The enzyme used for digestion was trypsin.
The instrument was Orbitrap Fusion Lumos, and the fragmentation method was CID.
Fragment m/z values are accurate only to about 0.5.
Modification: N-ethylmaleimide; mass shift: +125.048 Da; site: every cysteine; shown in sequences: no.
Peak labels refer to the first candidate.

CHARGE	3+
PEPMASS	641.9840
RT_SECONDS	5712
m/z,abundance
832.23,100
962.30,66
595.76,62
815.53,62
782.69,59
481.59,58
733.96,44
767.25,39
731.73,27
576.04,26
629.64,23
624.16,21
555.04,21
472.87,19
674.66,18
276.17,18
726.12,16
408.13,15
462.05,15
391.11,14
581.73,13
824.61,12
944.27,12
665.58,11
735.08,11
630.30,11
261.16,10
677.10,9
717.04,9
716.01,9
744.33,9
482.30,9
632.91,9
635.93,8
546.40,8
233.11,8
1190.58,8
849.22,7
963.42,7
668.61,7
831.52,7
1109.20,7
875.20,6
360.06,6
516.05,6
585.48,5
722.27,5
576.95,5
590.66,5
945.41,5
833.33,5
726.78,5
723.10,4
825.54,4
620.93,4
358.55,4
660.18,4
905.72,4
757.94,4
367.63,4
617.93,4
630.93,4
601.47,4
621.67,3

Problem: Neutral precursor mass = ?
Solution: 1922.930 Da, calculated as (m/z − 1.00728) × 3.

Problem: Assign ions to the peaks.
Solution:
y2 +TR	276.17
y3 +D	391.11
y4 +A	462.05
y5 +N	576.04
y6 +T	677.10
y7 +G	733.96
y7++	367.63
y8 +C	962.30
y9 +F	1109.20
y9++	555.04
y10++ +A	590.66
b4	516.05
b6 +ID	744.33
b7 +A	815.53
b7++	408.13
b9 +FC	1190.58
b9++	595.76
b10++ +G	624.16
b11++ +T	674.66
b12++ +N	731.73
b13++ +A	767.25
b14++ +D	824.61
y6-NH3	660.18
y10-H2O++	581.73
b8-H2O++ or y8-H2O++	472.87
y8++ or b8++	481.59
y8-H2O or b8-H2O	944.27
prec-H2O+++	635.93
y5 isotope	576.95
y7 isotope	735.08
y8 isotope	963.42

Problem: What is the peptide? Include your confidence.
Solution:
* RLFVIDAFCGTNADTR (prob. 99%)